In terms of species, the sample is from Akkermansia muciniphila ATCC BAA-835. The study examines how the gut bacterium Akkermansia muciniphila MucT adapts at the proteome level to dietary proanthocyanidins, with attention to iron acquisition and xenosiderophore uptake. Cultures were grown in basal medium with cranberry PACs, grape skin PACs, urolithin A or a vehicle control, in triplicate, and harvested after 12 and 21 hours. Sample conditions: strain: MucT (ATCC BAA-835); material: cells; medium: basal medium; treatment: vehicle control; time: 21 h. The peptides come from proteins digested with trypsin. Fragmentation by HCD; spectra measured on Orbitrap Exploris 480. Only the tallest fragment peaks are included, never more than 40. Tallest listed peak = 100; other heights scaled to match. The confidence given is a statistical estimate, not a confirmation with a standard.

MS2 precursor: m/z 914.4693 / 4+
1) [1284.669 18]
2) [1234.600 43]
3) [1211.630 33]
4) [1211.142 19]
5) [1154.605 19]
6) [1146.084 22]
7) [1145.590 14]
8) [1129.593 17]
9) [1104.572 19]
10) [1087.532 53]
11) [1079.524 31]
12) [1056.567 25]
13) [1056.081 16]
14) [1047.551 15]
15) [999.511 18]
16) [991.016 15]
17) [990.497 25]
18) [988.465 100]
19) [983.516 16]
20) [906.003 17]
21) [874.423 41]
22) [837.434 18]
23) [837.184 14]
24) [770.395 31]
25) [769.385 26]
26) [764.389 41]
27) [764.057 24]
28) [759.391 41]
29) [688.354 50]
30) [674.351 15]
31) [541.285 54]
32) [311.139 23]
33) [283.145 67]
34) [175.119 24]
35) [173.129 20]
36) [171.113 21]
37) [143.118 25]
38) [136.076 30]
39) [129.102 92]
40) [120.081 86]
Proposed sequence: FYPGEKKNDPEFAKSLLGNATLFVNDAFGTAHR (90%)
Modifications: none | Chemical formula: C167H248N44O49 | Calculated mass: 3653.8267 Da | Precursor error: +5.9 ppm | Explained intensity: 62% | Cleavages seen: 11 of 32 | Protein: Phosphoglycerate kinase (pgk, B2UKW8) | Location: 119-151 | Species: Akkermansia muciniphila | Observed mass: 3653.848 Da
Fragment matches: y1 at 175.119, y5 at 541.285, y6 at 688.354, y7 at 759.391, y8 at 874.423, y9 at 988.465, y10 at 1087.532, y11 at 1234.600, y12^2+ at 674.351, b2 at 311.139, b9 at 1079.524, b21^2+ at 1154.605, b22^2+ at 1211.142, b23^2+ at 1284.669, b21-H2O^2+ at 1145.590, b21-NH3^2+ at 1146.084, a2 at 283.145, int LG-CO at 143.118, int LG at 171.113, F immonium at 120.081, Y immonium at 136.076